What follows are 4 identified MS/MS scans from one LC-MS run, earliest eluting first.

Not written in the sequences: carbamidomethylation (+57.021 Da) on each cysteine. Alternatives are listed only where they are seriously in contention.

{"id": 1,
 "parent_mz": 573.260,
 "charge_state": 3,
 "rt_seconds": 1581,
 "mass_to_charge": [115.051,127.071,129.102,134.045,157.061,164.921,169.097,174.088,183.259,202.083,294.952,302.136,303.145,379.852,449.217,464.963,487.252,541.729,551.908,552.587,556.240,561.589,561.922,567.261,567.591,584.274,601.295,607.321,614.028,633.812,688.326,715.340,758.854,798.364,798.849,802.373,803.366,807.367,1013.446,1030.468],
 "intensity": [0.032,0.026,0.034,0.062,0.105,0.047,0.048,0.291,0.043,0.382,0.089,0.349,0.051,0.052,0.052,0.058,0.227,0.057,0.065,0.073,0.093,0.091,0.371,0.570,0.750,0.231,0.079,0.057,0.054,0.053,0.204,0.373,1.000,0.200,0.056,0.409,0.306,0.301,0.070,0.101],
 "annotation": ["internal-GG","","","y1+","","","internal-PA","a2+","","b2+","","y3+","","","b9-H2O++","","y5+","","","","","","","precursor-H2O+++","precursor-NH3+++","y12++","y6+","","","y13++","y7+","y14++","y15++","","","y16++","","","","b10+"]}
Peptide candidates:
1) NSSYVHGGLDSNGKPAD (90%)
Calculated mass: 1716.7703 Da; Share of listed intensity explained: 69%; Bonds covered: 10 of 16; Neutral mass: 1716.758 Da

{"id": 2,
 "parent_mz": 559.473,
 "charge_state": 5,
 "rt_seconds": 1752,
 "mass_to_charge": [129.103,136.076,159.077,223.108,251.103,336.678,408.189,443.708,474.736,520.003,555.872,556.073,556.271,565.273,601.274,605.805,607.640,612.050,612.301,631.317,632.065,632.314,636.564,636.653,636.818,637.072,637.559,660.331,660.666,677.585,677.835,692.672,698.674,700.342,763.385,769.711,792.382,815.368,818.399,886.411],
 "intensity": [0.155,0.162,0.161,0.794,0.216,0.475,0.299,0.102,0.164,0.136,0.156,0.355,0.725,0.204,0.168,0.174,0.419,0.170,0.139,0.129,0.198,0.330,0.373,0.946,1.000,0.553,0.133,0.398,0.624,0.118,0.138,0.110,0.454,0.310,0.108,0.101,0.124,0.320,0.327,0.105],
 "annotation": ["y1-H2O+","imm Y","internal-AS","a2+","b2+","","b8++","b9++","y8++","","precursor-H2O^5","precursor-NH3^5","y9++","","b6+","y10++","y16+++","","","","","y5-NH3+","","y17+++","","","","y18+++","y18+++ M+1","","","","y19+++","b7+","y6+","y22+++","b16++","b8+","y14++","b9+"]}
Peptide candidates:
1) SYVHGGVDASGKPQEAVYGQNDIHHK (90%)
Calculated mass: 2792.3267 Da; Share of listed intensity explained: 68%; Bonds covered: 12 of 25; Neutral mass: 2792.329 Da

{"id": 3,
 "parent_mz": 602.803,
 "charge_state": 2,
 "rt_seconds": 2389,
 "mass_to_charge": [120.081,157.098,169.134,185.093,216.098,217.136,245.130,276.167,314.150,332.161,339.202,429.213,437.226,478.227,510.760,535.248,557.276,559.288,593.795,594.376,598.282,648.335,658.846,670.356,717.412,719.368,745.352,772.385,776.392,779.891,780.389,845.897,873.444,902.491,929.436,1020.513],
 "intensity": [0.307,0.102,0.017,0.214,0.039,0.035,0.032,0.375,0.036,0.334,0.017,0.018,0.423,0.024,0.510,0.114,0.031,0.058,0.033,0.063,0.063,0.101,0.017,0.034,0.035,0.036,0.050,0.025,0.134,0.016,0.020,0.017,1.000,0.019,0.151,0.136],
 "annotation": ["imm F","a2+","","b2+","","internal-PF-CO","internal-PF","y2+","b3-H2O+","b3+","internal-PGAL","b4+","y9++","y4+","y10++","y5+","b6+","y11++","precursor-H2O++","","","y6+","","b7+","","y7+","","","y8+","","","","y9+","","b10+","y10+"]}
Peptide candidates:
1) SPFPGALGSDTR (99%)
Calculated mass: 1203.5884 Da; Share of listed intensity explained: 92%; Bonds covered: 9 of 11; Neutral mass: 1203.591 Da

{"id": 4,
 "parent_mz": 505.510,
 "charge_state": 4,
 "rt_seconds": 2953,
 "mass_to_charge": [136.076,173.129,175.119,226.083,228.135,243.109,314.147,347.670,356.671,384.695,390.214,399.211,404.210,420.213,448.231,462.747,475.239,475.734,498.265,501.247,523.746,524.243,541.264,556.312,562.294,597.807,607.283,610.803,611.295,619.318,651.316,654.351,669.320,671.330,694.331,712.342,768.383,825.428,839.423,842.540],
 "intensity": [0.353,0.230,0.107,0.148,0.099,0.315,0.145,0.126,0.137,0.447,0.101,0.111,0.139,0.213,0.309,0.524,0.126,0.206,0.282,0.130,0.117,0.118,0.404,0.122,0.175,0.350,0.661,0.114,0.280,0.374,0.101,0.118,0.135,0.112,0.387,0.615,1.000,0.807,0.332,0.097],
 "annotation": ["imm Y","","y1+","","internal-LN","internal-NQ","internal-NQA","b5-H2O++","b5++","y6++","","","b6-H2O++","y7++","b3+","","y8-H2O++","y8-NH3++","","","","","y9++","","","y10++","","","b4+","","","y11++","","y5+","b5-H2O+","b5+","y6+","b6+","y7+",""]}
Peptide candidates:
1) RQYYTLLNQAPDMLHR (99%)
Calculated mass: 2018.0156 Da; Share of listed intensity explained: 67%; Bonds covered: 9 of 15; Neutral mass: 2018.011 Da

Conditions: The sample under study is from Homo sapiens. The experiment used HCD for fragmentation.